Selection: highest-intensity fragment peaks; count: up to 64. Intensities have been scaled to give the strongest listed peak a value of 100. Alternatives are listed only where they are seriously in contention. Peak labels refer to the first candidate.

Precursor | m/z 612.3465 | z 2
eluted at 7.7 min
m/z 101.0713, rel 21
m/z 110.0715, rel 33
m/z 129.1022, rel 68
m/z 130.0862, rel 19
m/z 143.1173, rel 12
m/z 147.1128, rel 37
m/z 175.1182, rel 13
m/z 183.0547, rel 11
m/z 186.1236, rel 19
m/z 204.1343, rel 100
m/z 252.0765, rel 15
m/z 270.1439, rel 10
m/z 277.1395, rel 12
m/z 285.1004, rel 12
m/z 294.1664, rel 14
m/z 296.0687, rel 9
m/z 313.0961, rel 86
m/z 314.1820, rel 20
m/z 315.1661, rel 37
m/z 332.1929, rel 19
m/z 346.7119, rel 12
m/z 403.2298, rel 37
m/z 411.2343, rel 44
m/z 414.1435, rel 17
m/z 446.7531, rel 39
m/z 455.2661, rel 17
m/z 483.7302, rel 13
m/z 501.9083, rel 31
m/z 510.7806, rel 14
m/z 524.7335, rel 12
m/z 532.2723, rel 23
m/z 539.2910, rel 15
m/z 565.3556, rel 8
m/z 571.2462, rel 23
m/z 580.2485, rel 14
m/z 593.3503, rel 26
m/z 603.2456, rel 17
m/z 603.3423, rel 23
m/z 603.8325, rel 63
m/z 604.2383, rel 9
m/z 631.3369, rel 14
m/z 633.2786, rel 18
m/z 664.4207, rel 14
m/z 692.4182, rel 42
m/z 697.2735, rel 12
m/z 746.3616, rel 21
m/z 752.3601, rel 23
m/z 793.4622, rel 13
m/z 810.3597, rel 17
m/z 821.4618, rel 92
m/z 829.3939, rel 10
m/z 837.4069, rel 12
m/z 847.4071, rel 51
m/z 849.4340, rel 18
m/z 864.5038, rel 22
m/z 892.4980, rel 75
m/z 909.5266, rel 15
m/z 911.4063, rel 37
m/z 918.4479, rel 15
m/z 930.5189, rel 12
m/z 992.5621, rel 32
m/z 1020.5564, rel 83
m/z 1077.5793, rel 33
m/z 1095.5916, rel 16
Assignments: imm(Q) (101.0713), imm(H) (110.0715), y1-H2O (129.1022), y1-NH3 (130.0862), y1 (147.1128), y2-H2O (186.1236), y2 (204.1343), b2-NH3 (277.1395), b2 (294.1664), y3-H2O (314.1820), y3-NH3 (315.1661), y3 (332.1929), b6++ (346.7119), y4 (403.2298), b7++ (411.2343), b8++ (446.7531), b9++ (510.7806), y5 (532.2723), b10++ (539.2910), a5 (565.3556), b5 (593.3503), p-H2O++ (603.3423), p-NH3++ (603.8325), y6 (631.3369), a6 (664.4207), b6 (692.4182), a7 (793.4622), b7 (821.4618), a8 (864.5038), b8 (892.4980), y9 (930.5189), a9 (992.5621), b9 (1020.5564), b10 (1077.5793)
Leading candidate: HRVTVVEAQGK
Assignment confidence: 99%
Modifications: none
Theoretical neutral mass: 1222.6782 Da
Precursor mass error: +0.2 ppm
Explained intensity: 66%
Protein match: RILP-like protein 1 (RILPL1, Q5EBL4)
Protein's organism: Homo sapiens
Precursor neutral mass: 1222.678 Da
Order not shown by the fragments: H1-R2, V3-V5

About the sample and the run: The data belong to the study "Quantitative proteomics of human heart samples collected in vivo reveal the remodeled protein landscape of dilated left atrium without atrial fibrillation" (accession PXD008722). The sample derives from Homo sapiens. Recorded for this sample: material: right atrium biopsy; clinical group: mitral valve regurgitation; fraction: 10. For digestion, trypsin was used. Fragmentation was carried out by HCD, with Q Exactive as the instrument.